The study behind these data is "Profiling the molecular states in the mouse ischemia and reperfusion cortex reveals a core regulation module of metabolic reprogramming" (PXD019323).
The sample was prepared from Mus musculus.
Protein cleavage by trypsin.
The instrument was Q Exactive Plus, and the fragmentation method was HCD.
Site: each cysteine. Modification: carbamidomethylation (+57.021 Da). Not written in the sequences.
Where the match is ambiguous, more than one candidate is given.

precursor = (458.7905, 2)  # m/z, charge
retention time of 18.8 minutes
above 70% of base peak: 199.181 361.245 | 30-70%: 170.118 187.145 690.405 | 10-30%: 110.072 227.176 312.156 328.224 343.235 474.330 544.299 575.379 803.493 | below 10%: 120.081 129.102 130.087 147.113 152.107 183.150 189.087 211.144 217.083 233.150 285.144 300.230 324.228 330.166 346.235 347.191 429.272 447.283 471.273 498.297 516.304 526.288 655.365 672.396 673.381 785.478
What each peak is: 147.113 -> y(1), 361.245 -> y(2), 474.330 -> y(3), 575.379 -> y(4), 690.405 -> y(5), 803.493 -> y(6), 227.176 -> b(2), 129.102 -> y(1)-18, 130.087 -> y(1)-17, 343.235 -> y(2)-18, 672.396 -> y(5)-18, 673.381 -> y(5)-17, 785.478 -> y(6)-18, 199.181 -> a(2), 189.087 -> internal DT-28, 217.083 -> internal DT, 300.230 -> internal LK(hib)-28, 312.156 -> internal LDT-18, 328.224 -> internal LK(hib), 330.166 -> internal LDT, 429.272 -> internal TLK(hib), 544.299 -> internal DTLK(hib)
Putative peptide: LLDTLK(hib)K
Certainty: highly likely
Elemental formula: C42H77N9O13 | Mass error: +2.6 ppm | Explained intensity: 69% | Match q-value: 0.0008 | Protein: Syntaxin-binding protein 1 (Stxbp1, O08599) | Observed mass: 915.566 Da | Order not fixed by the main ion series: none